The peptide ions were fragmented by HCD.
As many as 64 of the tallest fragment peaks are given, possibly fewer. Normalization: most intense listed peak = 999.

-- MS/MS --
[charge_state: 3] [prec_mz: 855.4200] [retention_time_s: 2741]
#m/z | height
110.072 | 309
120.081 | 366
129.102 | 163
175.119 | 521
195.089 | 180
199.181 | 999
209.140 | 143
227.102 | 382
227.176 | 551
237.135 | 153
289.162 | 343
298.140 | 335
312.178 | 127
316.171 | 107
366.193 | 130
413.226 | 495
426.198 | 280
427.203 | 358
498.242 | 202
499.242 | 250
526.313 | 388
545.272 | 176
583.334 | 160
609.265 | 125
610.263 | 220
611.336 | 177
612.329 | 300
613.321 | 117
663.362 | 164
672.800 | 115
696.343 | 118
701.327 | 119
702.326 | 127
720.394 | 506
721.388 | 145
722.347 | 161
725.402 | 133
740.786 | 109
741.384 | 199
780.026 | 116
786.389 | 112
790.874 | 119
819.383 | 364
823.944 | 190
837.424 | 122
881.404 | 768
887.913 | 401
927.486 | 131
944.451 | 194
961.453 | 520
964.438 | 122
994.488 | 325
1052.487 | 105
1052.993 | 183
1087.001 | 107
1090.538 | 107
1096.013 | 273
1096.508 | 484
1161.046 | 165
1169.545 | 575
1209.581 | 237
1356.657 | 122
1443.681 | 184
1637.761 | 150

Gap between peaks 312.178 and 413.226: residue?
Observed 101.048, residue mass 101.048, matched to threonine (T).

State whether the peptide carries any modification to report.
Yes. To be listed: deamidation on Q14 and carbamidomethylation on C16.

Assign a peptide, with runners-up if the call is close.
LLFSSELHGHSFSQ(deam)LC(cam)GHITHR [99%]

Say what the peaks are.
[(199.181, "a(2)"), (1169.545, "y(20)^2"), (227.176, "b(2)"), (175.119, "y(1)"), (720.394, "y(6)"), (413.226, "y(3)"), (1096.508, "y(19)^2 13C"), (887.913, "y(15)^2"), (526.313, "y(4)"), (120.081, "imm. F"), (819.383, "y(14)^2"), (110.072, "imm. H"), (1096.013, "y(19)^2"), (1209.581, "y(10)"), (944.451, "y(16)^2"), (1443.681, "y(12)"), (1052.993, "y(18)^2 13C"), (195.089, "int. HG"), (722.347, "y(12)^2"), (1637.761, "y(14)"), (927.486, "b(8)"), (312.178, "y(2)"), (1356.657, "y(11)"), (790.874, "y(13)^2"), (780.026, "y(20)^3"), (1087.001, "y(19)-H2O^2"), (1052.487, "y(18)^2")]